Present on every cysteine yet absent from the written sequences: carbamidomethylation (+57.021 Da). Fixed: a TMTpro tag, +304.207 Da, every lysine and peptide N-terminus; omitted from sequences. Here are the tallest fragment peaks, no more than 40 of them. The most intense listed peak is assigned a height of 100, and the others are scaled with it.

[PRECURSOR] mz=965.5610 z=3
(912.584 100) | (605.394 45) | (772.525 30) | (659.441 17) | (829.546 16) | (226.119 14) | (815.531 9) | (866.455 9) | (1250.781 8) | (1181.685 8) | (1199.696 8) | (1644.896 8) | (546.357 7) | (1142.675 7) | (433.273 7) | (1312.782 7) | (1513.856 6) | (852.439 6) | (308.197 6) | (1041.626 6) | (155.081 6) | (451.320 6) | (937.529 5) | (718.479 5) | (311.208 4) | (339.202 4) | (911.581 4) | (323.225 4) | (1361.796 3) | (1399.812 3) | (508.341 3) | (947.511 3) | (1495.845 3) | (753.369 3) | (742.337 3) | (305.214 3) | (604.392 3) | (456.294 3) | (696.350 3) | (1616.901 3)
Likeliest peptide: QILLGPN[+0.9840]TGLSGGMPGALPPLPGK - 98%
Elemental formula: C119[13C]14H222N28[15N]4O36S; Calculated mass: 2893.6596 Da; Matched intensity: 86%; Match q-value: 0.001; Source protein: Mitochondrial import receptor subunit TOM22 homolog (Tomm22, Q75Q41); Precursor neutral mass: 2893.661 Da
Fragment assignments: {"155.081": "internal GP", "226.119": "internal PGA", "305.214": "tag ion", "308.197": "internal LPP", "339.202": "internal PGAL", "433.273": "b1", "451.320": "y1", "508.341": "y2", "546.357": "b2", "605.394": "y3", "659.441": "b3", "718.479": "y4", "772.525": "b4", "815.531": "y5", "829.546": "b5", "912.584": "y6", "1041.626": "b7", "1142.675": "b8", "1181.685": "b9-H2O", "1199.696": "b9", "1250.781": "y10", "1312.782": "b10", "1399.812": "b11", "1513.856": "b13", "1616.901": "a14", "1644.896": "b14"}

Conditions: The origin of the sample is Rattus norvegicus. Sample conditions: material: hippocampus; time: aged (70 weeks old at start); tmt mix: ethanol gavage and water gavage rats; fraction: 16. The protease here was trypsin. MS used: Q Exactive HF.